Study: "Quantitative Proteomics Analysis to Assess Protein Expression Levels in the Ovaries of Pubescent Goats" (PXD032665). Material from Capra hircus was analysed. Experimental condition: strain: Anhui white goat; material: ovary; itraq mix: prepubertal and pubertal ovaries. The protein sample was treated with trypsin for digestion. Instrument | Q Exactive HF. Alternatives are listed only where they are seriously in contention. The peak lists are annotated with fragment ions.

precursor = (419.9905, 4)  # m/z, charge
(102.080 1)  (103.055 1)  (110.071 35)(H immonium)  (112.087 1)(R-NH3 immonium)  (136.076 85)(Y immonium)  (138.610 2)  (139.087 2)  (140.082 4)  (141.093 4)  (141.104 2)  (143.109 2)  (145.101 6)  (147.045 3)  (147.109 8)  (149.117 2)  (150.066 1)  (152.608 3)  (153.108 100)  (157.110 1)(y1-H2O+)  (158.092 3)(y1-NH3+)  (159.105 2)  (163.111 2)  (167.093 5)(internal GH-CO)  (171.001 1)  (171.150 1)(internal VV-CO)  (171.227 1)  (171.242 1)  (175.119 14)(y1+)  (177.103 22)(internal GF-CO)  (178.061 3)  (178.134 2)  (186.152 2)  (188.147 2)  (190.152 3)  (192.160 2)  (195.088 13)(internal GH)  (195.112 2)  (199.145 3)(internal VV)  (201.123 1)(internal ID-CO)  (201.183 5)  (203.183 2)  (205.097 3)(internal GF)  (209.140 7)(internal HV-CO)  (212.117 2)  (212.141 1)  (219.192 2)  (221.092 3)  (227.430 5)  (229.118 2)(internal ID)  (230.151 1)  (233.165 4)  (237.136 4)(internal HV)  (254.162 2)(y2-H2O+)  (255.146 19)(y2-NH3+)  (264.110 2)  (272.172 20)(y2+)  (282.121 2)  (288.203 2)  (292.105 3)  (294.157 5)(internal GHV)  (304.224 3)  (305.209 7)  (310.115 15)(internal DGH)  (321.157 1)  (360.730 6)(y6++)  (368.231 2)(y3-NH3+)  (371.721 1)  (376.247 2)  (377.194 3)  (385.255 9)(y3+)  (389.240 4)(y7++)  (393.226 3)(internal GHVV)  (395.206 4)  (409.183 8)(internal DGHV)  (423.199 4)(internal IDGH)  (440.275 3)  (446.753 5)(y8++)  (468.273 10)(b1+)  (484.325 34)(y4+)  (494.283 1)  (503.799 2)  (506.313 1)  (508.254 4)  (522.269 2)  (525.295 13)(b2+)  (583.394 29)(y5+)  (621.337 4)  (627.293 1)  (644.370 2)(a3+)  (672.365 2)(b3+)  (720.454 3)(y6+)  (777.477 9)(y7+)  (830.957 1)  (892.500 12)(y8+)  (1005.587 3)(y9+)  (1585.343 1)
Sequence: (+304.21)-YGFIDGHVVIPR [99%]
Modified residues: an iTRAQ 8-plex tag on the N-terminus | Chemical formula: C72[13C]7H121N20[15N]O19 | Explained intensity: 63% | Backbone bonds with an ion: 11 of 11 | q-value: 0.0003 | Species: Capra hircus | Observed mass: 1675.933 Da